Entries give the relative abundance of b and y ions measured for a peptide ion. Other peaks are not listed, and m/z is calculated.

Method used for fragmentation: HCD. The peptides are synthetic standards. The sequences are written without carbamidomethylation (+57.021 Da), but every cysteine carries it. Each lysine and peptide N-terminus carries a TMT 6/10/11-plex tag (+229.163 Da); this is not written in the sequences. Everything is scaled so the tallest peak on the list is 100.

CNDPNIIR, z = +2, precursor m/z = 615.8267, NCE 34
m/z 175.119 intensidad 27 = y1
m/z 288.203 intensidad 2 = y2
m/z 390.201 intensidad 5 = b1
m/z 401.287 intensidad 1 = y3
m/z 504.244 intensidad 3 = b2
m/z 612.383 intensidad 100 = y5
m/z 619.271 intensidad 93 = b3
m/z 830.366 intensidad 6 = b5
m/z 841.453 intensidad 1 = y7
m/z 943.451 intensidad 4 = b6
m/z 1056.535 intensidad 2 = b7

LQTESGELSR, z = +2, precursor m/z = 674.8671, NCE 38
m/z 175.119 intensidad 100 = y1
m/z 262.151 intensidad 15 = y2
m/z 343.254 intensidad 81 = b1
m/z 375.235 intensidad 53 = y3
m/z 471.313 intensidad 42 = b2
m/z 504.278 intensidad 3 = y4
m/z 561.299 intensidad 9 = y5
m/z 572.361 intensidad 15 = b3
m/z 648.331 intensidad 39 = y6
m/z 701.403 intensidad 29 = b4
m/z 777.374 intensidad 8 = y7
m/z 788.435 intensidad 11 = b5
m/z 845.457 intensidad 17 = b6
m/z 878.421 intensidad 16 = y8
m/z 974.499 intensidad 41 = b7
m/z 1006.480 intensidad 23 = y9
m/z 1087.583 intensidad 8 = b8
m/z 1174.615 intensidad 10 = b9

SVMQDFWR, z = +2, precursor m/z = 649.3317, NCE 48
m/z 175.119 intensidad 100 = y1
m/z 317.202 intensidad 80 = b1
m/z 361.198 intensidad 20 = y2
m/z 416.271 intensidad 79 = b2
m/z 491.234 intensidad 7 = y7^2
m/z 508.267 intensidad 66 = y3
m/z 547.311 intensidad 52 = b3
m/z 623.294 intensidad 3 = y4
m/z 675.370 intensidad 16 = b4
m/z 790.397 intensidad 69 = b5

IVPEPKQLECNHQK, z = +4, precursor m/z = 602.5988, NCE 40
m/z 321.200 intensidad 22 = y3^2
m/z 343.254 intensidad 70 = b1
m/z 376.276 intensidad 93 = y1
m/z 378.222 intensidad 3 = y4^2
m/z 442.323 intensidad 100 = b2
m/z 458.237 intensidad 4 = y5^2
m/z 504.334 intensidad 84 = y2
m/z 522.758 intensidad 2 = y6^2
m/z 561.868 intensidad 31 = b6^2
m/z 580.659 intensidad 17 = y10^3
m/z 625.897 intensidad 37 = b7^2
m/z 635.354 intensidad 6 = b12^3
m/z 641.393 intensidad 23 = y3
m/z 656.024 intensidad 6 = y12^3
m/z 668.418 intensidad 50 = b4
m/z 678.040 intensidad 1 = b13^3
m/z 682.439 intensidad 16 = b8^2
m/z 689.047 intensidad 2 = y13^3
m/z 746.961 intensidad 23 = b9^2
m/z 755.436 intensidad 9 = y4
m/z 826.976 intensidad 12 = b10^2
m/z 870.485 intensidad 14 = y10^2
m/z 883.997 intensidad 18 = b11^2
m/z 915.467 intensidad 9 = y5
m/z 983.533 intensidad 8 = y12^2
m/z 1044.509 intensidad 7 = y6
m/z 1157.594 intensidad 4 = y7
m/z 1285.652 intensidad 2 = y8

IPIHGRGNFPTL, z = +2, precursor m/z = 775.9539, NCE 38
m/z 132.102 intensidad 1 = y1
m/z 233.150 intensidad 4 = y2
m/z 330.202 intensidad 14 = y3
m/z 343.254 intensidad 100 = b1
m/z 440.307 intensidad 5 = b2
m/z 452.290 intensidad 4 = b6^2
m/z 477.271 intensidad 2 = y4
m/z 499.762 intensidad 4 = y9^2
m/z 537.822 intensidad 4 = b8^2
m/z 553.391 intensidad 8 = b3
m/z 604.830 intensidad 3 = y11^2
m/z 611.356 intensidad 5 = b9^2
m/z 659.883 intensidad 3 = b10^2
m/z 690.450 intensidad 6 = b4
m/z 710.407 intensidad 3 = b11^2
m/z 861.458 intensidad 8 = y8
m/z 998.517 intensidad 13 = y9
m/z 1111.601 intensidad 3 = y10
m/z 1208.653 intensidad 96 = y11

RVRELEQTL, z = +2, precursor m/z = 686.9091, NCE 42
m/z 132.102 intensidad 28 = y1
m/z 233.150 intensidad 35 = y2
m/z 361.208 intensidad 5 = y3
m/z 385.745 intensidad 27 = b4^2
m/z 386.271 intensidad 24 = b1
m/z 442.287 intensidad 16 = b5^2
m/z 485.340 intensidad 5 = b2
m/z 506.809 intensidad 100 = b6^2
m/z 570.838 intensidad 29 = b7^2
m/z 621.362 intensidad 17 = b8^2
m/z 641.441 intensidad 5 = b3
m/z 770.483 intensidad 5 = b4
m/z 888.479 intensidad 7 = y7
m/z 987.547 intensidad 22 = y8
m/z 1012.610 intensidad 10 = b6

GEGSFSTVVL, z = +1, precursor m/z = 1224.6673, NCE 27
m/z 287.192 intensidad 3 = b1
m/z 416.234 intensidad 15 = b2
m/z 473.256 intensidad 5 = b3
m/z 560.288 intensidad 13 = b4
m/z 707.356 intensidad 23 = b5
m/z 794.388 intensidad 23 = b6
m/z 895.436 intensidad 43 = b7
m/z 994.504 intensidad 100 = b8
m/z 1093.573 intensidad 96 = b9

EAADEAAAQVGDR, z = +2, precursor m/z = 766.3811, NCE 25
m/z 175.119 intensidad 100 = y1
m/z 290.146 intensidad 2 = y2
m/z 347.167 intensidad 10 = y3
m/z 359.213 intensidad 51 = b1
m/z 430.250 intensidad 26 = b2
m/z 446.236 intensidad 10 = y4
m/z 501.287 intensidad 21 = b3
m/z 574.294 intensidad 5 = y5
m/z 616.314 intensidad 97 = b4
m/z 645.331 intensidad 9 = y6
m/z 716.369 intensidad 7 = y7
m/z 745.357 intensidad 27 = b5
m/z 787.406 intensidad 17 = y8
m/z 816.394 intensidad 9 = b6
m/z 887.431 intensidad 10 = b7
m/z 916.448 intensidad 38 = y9
m/z 958.468 intensidad 6 = b8
m/z 1031.475 intensidad 6 = y10
m/z 1086.526 intensidad 4 = b9
m/z 1102.512 intensidad 5 = y11
m/z 1173.549 intensidad 6 = y12
m/z 1185.595 intensidad 2 = b10
m/z 1357.643 intensidad 2 = b12